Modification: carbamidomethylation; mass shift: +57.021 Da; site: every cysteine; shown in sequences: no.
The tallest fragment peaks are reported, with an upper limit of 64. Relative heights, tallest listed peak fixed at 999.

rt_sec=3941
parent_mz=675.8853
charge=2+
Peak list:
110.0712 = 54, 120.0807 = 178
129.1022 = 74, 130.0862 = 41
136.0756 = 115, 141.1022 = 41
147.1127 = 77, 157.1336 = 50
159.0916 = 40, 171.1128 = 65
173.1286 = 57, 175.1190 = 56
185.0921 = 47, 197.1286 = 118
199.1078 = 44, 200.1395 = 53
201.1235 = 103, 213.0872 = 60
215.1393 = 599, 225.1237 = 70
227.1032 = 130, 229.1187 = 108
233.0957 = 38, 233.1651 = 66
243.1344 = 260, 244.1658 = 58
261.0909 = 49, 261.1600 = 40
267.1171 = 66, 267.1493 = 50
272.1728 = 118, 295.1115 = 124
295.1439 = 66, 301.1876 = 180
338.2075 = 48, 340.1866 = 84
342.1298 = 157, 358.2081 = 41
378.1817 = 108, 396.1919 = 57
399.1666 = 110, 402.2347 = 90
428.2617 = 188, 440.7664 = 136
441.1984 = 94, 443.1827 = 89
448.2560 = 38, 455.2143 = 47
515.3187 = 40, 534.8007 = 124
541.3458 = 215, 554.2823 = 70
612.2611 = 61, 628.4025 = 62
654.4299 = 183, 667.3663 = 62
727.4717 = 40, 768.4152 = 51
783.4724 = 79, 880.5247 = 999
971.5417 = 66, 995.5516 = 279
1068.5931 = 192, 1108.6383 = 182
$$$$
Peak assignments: y1 at 175.1190, y2 at 272.1728, y4 at 428.2617, y5 at 541.3458, y6 at 654.4299, y7 at 783.4724, y8 at 880.5247, y8^2+ at 440.7664, y9 at 995.5516, y10 at 1108.6383, b2 at 243.1344, b2-H2O at 225.1237, b3-H2O at 338.2075, a2 at 215.1393, p-NH3^2+ at 667.3663, IG internal at 171.1128, DP-CO internal at 185.0921, VP internal at 197.1286, PE-CO internal at 199.1078, ID-CO internal at 201.1235, DP internal at 213.0872, PE internal at 227.1032, ID internal at 229.1187, PEI internal at 340.1866, DPE internal at 342.1298, IDPE internal at 455.2143
Candidate sequences:
1. EIIDPEIIGVPR 99%
Mods: none; Molecular formula: C61H103N15O19; Error: +0.4 ppm; Explained intensity: 61%; Cleavages seen: 9 of 11; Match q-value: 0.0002; Species: Dehalobacter restrictus; Cleavage: one end was not made by the enzyme; Order taken from the database: E1-I2, G9-V10

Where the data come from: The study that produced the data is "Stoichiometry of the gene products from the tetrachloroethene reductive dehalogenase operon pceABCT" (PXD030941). Sample: Dehalobacter restrictus. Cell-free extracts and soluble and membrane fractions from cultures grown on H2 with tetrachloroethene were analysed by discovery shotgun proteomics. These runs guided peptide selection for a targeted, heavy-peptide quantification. Digestion protease: trypsin. Instrument: Orbitrap Exploris 480, HCD.